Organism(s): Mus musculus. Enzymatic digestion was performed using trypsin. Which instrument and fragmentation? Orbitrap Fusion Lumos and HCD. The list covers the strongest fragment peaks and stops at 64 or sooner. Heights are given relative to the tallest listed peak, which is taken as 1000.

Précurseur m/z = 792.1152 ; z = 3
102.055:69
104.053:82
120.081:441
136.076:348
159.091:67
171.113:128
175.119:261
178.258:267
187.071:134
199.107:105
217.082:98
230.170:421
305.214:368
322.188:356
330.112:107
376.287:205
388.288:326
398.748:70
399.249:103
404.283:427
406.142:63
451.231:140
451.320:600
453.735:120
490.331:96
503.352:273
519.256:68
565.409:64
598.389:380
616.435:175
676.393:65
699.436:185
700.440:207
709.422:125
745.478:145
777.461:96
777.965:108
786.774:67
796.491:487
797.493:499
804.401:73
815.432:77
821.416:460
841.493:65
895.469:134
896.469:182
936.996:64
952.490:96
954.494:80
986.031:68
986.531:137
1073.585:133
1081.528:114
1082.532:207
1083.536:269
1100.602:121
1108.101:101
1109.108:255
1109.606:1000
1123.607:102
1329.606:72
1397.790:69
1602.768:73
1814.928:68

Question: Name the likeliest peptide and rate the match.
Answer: (tmtpro)-VVIEFNK(tmtpro)DQLEEFR
Assignment confidence: 0.99

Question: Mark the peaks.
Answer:
y1: 175.119
y2: 322.188
y3: 451.231
y6: 821.416
y10++: 815.432
y13++: 986.031
b1: 404.283
b2: 503.352
b3: 616.435
b4: 745.478
b8++: 777.461
b9++: 841.493
a1: 376.287
int K(tmtpro)DQ: 676.393
imm. E: 102.055
imm. F: 120.081
cleaved tag: 305.214
b8++ 13C: 777.965
y13++ 13C: 986.531

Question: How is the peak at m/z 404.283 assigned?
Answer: The identity of the m/z 404.283 peak is b1: the first residue (V), charge 1+.

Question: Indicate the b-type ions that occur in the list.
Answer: b1, b2, b3, b4, b8 and b9.